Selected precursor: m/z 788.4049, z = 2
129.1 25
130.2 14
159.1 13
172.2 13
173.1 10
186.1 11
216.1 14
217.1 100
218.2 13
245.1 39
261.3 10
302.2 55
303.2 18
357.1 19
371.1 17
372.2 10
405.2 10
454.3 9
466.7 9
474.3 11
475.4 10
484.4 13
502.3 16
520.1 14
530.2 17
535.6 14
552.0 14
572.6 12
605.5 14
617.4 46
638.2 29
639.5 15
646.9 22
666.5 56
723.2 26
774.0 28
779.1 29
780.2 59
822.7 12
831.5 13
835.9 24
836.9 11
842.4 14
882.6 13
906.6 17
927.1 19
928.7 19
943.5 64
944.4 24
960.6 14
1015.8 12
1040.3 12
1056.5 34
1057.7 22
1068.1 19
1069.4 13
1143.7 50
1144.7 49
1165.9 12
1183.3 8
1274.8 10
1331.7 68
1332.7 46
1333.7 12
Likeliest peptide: MIGMSLYYSQVRK (very high)
Modifications: none; Monoisotopic mass: 1574.7949 Da; Precursor mass error: +0.2 ppm; Backbone bonds with an ion: 9 of 12; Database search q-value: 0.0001; Source protein: Protein furry homolog (Fry, E9Q8I9); Position in protein: 549-561; Protein's organism: Mus musculus; Neutral mass: 1574.795 Da; Order not shown by the fragments: Q10-V11, R12-K13
Ion assignments: 129.1 is y1-18; 217.1 is a2; 245.1 is b2; 302.2 is b3; 303.2 is y2; 405.2 is a4; 502.3 is b5-18; 530.2 is y4; 572.6 is y9^2+; 617.4 is y5; 666.5 is y11^2+; 723.2 is y12^2+; 943.5 is y7; 944.4 is y7 isotope; 1056.5 is y8; 1057.7 is y8 isotope; 1143.7 is y9; 1274.8 is y10; 1331.7 is y11; 1332.7 is y11 isotope

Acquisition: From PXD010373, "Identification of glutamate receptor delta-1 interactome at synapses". The sample was taken from Mus musculus. The sample: strain: Swiss; material: brain synaptic membrane fraction; time: postnatal day 15; extract: immunoprecipitation, on-bead tryptic digest. Proteolytic enzyme: trypsin. Instrument: Orbitrap Fusion Lumos (fragmentation by HCD). Expect fragment mass errors of up to 0.5 m/z.